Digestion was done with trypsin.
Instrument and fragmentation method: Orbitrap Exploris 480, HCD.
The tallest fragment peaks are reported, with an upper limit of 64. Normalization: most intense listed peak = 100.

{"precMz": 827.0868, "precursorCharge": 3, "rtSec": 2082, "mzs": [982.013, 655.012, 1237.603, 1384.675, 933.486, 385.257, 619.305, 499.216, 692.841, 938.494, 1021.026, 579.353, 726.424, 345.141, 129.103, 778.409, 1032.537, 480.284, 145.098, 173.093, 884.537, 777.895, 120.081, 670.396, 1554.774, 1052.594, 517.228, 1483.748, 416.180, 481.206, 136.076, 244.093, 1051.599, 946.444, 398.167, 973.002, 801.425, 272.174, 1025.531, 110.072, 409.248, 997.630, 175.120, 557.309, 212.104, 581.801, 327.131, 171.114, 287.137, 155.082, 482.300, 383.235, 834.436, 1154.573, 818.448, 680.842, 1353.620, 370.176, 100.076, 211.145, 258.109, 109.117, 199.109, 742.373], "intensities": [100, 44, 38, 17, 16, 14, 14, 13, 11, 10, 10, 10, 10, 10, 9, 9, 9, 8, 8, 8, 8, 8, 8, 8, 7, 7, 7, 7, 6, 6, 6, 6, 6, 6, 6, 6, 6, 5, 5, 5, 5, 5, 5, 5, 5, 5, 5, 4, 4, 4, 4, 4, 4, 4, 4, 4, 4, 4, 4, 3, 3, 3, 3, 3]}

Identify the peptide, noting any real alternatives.
  ATGGETPPTIAVFPSDHMLGDIPR (near certain, 99%)

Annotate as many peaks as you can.
175.120  y1+
272.174  y2+
385.257  y3+
557.309  y5+
670.396  y6+
801.425  y7+
938.494  y8+
1237.603  y11+
619.305  y11++
1384.675  y12+
692.841  y12++
1483.748  y13+
742.373  y13++
1554.774  y14+
777.895  y14++
834.436  y15++
933.486  y17++
982.013  y18++
1032.537  y19++
173.093  b2+
287.137  b4+
416.180  b5+
517.228  b6+
973.002  y18-H2O++
155.082  b2-H2O+
212.104  b3-H2O+
398.167  b5-H2O+
499.216  b6-H2O+
145.098  a2+
171.114  int AV
199.109  int TP
211.145  int IP
244.093  int GGE
345.141  int TGGE
409.248  int PPTI
480.284  int PPTIA
482.300  int PTIAV
579.353  int PPTIAV
110.072  immonium H
120.081  immonium F

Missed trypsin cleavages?
Missed cleavages: none.

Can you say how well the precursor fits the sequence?
Theory gives m/z 827.0810; the error is then +7.0 ppm.